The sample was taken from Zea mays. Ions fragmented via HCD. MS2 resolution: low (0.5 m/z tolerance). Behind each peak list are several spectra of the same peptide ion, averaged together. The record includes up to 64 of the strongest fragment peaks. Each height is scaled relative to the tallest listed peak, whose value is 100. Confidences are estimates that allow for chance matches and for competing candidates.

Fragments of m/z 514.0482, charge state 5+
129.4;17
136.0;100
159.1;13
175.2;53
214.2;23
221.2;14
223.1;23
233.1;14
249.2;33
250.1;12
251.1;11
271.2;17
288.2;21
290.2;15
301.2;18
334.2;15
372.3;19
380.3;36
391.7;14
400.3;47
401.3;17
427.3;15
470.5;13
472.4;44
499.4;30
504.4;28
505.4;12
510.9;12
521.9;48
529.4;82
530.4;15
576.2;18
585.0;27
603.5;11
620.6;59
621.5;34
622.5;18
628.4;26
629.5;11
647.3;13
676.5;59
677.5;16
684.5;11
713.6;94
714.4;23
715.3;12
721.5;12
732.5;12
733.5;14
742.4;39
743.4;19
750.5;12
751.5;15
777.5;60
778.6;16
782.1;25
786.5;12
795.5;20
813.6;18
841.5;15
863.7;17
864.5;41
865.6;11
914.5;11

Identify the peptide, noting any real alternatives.
RNEVENVYHWAC(cam)GRPASLHDR 0.99

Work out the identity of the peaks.
136.0 immonium Y | 159.1 immonium W | 175.2 y1 | 214.2 y3 2+ | 271.2 b2 | 290.2 y2 | 400.3 b3 | 401.3 b3 isotope | 427.3 y3 | 499.4 b4 | 510.9 precursor-H2O 5+ | 521.9 y13 3+ | 585.0 y10 2+ | 620.6 y11 2+ | 628.4 b5 | 629.5 b5 isotope | 676.5 b17 3+ | 713.6 y12 2+ | 742.4 b6 | 743.4 b6 isotope | 777.5 y7-H2O | 778.6 y7-H2O isotope | 782.1 y13 2+ | 795.5 y7 | 841.5 b7 | 863.7 y14 2+

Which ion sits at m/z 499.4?
m/z 499.4 represents b4, namely the first 4 residues (RNEV), charge 1+.

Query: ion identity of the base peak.
m/z 136.0: immonium Y, the immonium ion of tyrosine.

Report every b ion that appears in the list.
b2, b3, b4, b5, b6, b7 and b17.

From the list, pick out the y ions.
y1, y2, y3, y7, y10, y11, y12, y13 and y14.